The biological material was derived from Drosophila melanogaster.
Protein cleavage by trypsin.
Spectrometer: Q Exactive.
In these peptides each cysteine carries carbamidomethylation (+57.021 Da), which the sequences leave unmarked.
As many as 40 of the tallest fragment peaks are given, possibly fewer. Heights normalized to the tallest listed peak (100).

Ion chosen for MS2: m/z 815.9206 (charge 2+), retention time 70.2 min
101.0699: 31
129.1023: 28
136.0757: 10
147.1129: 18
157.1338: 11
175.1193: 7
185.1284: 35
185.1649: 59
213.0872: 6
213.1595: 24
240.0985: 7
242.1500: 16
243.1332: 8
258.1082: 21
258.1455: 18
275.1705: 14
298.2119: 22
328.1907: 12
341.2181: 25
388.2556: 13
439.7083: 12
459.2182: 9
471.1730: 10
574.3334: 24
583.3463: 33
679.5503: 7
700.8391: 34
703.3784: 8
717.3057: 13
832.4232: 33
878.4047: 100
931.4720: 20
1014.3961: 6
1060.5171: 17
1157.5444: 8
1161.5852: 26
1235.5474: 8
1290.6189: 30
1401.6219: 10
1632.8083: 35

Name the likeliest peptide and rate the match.
VIQETEVEEWIQK 99%

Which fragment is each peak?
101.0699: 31 immonium Q
129.1023: 28 y1-H2O
136.0757: 10 ?
147.1129: 18 y1
157.1338: 11 ?
175.1193: 7 ?
185.1284: 35 ?
185.1649: 59 a2
213.0872: 6 ?
213.1595: 24 b2
240.0985: 7 internal QE-H2O
242.1500: 16 internal IQ
243.1332: 8 ?
258.1082: 21 internal QE
258.1455: 18 y2-NH3
275.1705: 14 y2
298.2119: 22 ?
328.1907: 12 ?
341.2181: 25 b3
388.2556: 13 y3
439.7083: 12 ?
459.2182: 9 ?
471.1730: 10 ?
574.3334: 24 y4
583.3463: 33 ?
679.5503: 7 ?
700.8391: 34 y11-H2O^2
703.3784: 8 y5
717.3057: 13 ?
832.4232: 33 y6
878.4047: 100 ?
931.4720: 20 ?
1014.3961: 6 ?
1060.5171: 17 ?
1157.5444: 8 ?
1161.5852: 26 y9
1235.5474: 8 ?
1290.6189: 30 y10
1401.6219: 10 ?
1632.8083: 35 ?

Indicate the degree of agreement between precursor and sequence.
The error is +1.0 ppm, given a calculated m/z of 815.9198.